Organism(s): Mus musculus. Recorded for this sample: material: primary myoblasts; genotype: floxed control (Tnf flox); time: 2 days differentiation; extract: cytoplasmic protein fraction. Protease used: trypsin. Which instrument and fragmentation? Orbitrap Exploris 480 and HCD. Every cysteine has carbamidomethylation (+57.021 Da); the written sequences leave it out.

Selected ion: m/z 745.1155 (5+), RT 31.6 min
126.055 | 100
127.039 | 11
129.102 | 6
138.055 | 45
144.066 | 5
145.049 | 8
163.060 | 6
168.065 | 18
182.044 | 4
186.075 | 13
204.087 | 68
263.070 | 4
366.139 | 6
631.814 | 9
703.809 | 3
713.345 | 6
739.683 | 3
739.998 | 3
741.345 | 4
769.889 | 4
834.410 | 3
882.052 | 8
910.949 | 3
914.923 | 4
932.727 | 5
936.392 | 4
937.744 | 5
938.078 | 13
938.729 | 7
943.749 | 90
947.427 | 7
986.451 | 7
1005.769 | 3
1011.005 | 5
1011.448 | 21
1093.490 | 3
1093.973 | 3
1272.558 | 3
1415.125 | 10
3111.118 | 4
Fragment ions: no assignments
Suggested sequence: no reliable match
Precursor neutral mass: 3720.541 Da